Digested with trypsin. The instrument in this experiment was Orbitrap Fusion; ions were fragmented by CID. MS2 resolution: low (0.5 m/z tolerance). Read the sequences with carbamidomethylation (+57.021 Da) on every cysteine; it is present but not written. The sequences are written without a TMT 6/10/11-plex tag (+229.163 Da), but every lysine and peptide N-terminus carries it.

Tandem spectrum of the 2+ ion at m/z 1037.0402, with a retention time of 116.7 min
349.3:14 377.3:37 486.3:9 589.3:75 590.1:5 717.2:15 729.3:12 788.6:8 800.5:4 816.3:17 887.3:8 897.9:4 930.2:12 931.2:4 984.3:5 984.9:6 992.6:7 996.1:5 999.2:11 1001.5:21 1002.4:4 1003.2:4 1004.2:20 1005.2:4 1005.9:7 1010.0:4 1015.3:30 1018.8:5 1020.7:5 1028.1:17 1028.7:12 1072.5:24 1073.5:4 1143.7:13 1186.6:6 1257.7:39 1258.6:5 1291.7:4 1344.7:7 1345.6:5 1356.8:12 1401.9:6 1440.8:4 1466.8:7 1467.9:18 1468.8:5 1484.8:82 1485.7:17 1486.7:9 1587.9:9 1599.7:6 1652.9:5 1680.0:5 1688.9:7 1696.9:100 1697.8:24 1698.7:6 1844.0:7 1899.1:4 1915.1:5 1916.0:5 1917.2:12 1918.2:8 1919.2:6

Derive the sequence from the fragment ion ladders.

The precursor at m/z 1037.0402, charge 2+, has a neutral mass of 2072.066 Da.

y ions: C-terminus first, starting mass water plus a proton (19.018):
y ion 486.3: +467.3 = a stretch that the mass alone does not identify
y ion 729.3: +243.0 = perhaps D + Q, or E + N, or G + W, or R + S (order unknown)
y ion 800.5: +71.2 = A
y ion 1143.7: +343.2 = a stretch that the mass alone does not identify
y ion 1257.7: +114.0 = N
y ion 1356.8: +99.1 = V
y ion 1484.8: +128.0 = Q
y ion 1599.7: +114.9 = D
y ion 1696.9: +97.2 = P
Spacing between the final y ion and MH+: 376.2 = F with the terminal +229.16

Reading from the N-terminal end, the b series starts at a proton (1.007):
b1 377.3: +376.3 = F with the terminal +229.16
b3 589.3: +212.0 = perhaps D + P, or L/I + V (order unknown)
b4 717.2: +127.9 = Q
b5 816.3: +99.1 = V
b6 930.2: +113.9 = N
b ion 1186.6: +256.4 = a gap consistent with Q + Q
b ion 1344.7: +158.1 = perhaps A + S, or G + T (order unknown)
b ion 1401.9: +57.2 = G
b ion 1587.9: +186.0 = W
b ion 1688.9: +101.0 = T
b ion 1899.1: +210.2 = perhaps L/I + P (order unknown)
Last b ion to MH+ minus water: 156.0 = R

Given the precursor mass, the b ion at 1186.6 and the y ion at 800.5 break bonds that are 87.0 apart: S

Putting the steps together: FPDQVN(256.4 Da)SAGWT(210.2 Da)R. This is not a full sequence.

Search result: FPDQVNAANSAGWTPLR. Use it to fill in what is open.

- AAN: calculated 256.117, observed 256.4
- PL: calculated 210.137, observed 210.2
The peptide's calculated mass is 2072.064 Da.

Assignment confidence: firm
Labelled peaks:
| m/z | ion |
|---|---|
| 349.3 | a1 |
| 377.3 | b1 |
| 486.3 | y4 |
| 589.3 | b3 |
| 590.1 | b3 iso1 |
| 717.2 | b4 |
| 729.3 | y6 |
| 788.6 | a5 |
| 800.5 | y7 |
| 816.3 | b5 |
| 930.2 | b6 |
| 931.2 | b6 iso1 |
| 1001.5 | b7 or y9 |
| 1028.1 | p-18^2 |
| 1072.5 | y10 or b8 |
| 1143.7 | y11 |
| 1186.6 | b9 |
| 1257.7 | y12 |
| 1258.6 | y12 iso1 |
| 1344.7 | b11 |
| 1345.6 | b11 iso1 |
| 1356.8 | y13 |
| 1401.9 | b12 |
| 1466.8 | y14-18 |
| 1467.9 | y14-17 |
| 1468.8 | y14-17 iso1 |
| 1484.8 | y14 |
| 1485.7 | y14 iso1 |
| 1587.9 | b13 |
| 1599.7 | y15 |
| 1680.0 | y16-17 |
| 1688.9 | b14 |
| 1696.9 | y16 |
| 1697.8 | y16 iso1 |
| 1899.1 | b16 |